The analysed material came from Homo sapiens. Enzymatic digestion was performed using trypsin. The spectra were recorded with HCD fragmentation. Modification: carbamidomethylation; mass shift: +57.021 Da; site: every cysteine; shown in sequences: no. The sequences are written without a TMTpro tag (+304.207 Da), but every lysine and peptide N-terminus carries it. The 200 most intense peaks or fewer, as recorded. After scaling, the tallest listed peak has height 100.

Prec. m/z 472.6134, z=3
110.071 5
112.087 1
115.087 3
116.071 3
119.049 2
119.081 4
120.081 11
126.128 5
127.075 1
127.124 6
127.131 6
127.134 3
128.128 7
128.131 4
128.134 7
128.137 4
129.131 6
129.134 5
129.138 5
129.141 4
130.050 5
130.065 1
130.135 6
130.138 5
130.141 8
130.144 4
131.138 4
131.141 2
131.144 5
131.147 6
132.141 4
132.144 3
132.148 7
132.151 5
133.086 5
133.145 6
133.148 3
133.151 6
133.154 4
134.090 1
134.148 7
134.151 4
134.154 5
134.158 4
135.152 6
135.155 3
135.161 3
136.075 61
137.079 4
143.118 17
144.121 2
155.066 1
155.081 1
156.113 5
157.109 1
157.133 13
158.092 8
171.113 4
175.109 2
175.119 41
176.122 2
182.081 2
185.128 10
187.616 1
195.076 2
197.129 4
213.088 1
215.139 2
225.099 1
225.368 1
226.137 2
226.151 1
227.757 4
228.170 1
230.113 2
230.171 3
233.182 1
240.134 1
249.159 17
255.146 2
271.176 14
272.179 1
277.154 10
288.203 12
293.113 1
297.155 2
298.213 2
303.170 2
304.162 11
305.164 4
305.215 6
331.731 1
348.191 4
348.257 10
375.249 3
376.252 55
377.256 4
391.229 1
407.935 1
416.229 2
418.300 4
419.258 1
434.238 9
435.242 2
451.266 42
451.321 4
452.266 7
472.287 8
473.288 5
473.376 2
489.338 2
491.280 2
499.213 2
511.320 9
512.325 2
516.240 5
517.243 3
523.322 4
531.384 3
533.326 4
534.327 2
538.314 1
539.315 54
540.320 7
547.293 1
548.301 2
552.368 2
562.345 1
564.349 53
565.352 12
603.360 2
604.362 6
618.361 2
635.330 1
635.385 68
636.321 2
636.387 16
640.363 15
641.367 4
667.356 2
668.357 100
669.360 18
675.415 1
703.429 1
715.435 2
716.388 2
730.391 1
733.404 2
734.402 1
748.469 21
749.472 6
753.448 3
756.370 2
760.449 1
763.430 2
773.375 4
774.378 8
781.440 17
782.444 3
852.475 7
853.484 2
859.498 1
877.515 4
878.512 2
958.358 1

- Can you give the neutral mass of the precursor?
  1414.818 Da, which is the difference m/z − 1.00728 multiplied by 3.

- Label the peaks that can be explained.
  m/z 668.357: b3
m/z 635.385: y5
m/z 136.075: imm Y
m/z 376.252: b1
m/z 539.315: b2
m/z 564.349: y4
m/z 451.266: y3
m/z 175.119: y1
m/z 748.469: y6
m/z 669.360: b3 isotope
m/z 249.159: int. LY-CO
m/z 781.440: b4
m/z 636.387: y5 isotope
m/z 640.363: a3
m/z 271.176: y2-NH3
m/z 157.133: int. LA-CO
m/z 565.352: y4 isotope
m/z 288.203: y2
m/z 277.154: int. LY
m/z 185.128: int. LA
m/z 348.257: a1
m/z 511.320: a2
m/z 434.238: y3-NH3
m/z 158.092: y1-NH3
m/z 130.141: reporter ion
m/z 540.320: b2 isotope
m/z 134.148: reporter ion
m/z 132.148: reporter ion
m/z 128.128: reporter ion
m/z 128.134: reporter ion
m/z 452.266: y3 isotope
m/z 852.475: b5
m/z 131.147: reporter ion
m/z 305.215: intact tag
m/z 129.131: reporter ion
m/z 135.152: reporter ion
m/z 127.131: reporter ion
m/z 130.135: reporter ion
m/z 133.151: reporter ion
m/z 133.145: reporter ion
m/z 127.124: reporter ion
m/z 749.472: y6 isotope
m/z 131.144: reporter ion
m/z 129.138: reporter ion
m/z 134.154: reporter ion
m/z 126.128: reporter ion
m/z 130.138: reporter ion
m/z 132.151: reporter ion
m/z 129.134: reporter ion
m/z 377.256: b1 isotope
m/z 132.141: reporter ion
m/z 134.158: reporter ion
m/z 131.138: reporter ion
m/z 348.191: int. ALY
m/z 133.154: reporter ion
m/z 137.079: imm Y isotope
m/z 128.137: reporter ion
m/z 129.141: reporter ion
m/z 877.515: y7
m/z 641.367: a3 isotope
m/z 134.151: reporter ion
m/z 128.131: reporter ion
m/z 130.144: reporter ion
m/z 782.444: b4 isotope
m/z 132.144: reporter ion
m/z 135.161: reporter ion
m/z 133.148: reporter ion
m/z 753.448: a4
m/z 135.155: reporter ion
m/z 127.134: reporter ion
m/z 131.141: reporter ion
m/z 435.242: y3-NH3 isotope
m/z 853.484: b5 isotope
m/z 618.361: y5-NH3
m/z 226.137: y3++
m/z 298.213: int. LAL
m/z 763.430: b4-H2O
m/z 878.512: y7 isotope
m/z 176.122: y1 isotope
m/z 512.325: a2 isotope
m/z 112.087: imm R-NH3
m/z 293.113: int. YE
m/z 859.498: y7-H2O
m/z 157.109: y1-H2O
m/z 272.179: y2-NH3 isotope

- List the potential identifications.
  AYELALYLR (confidence 0.99)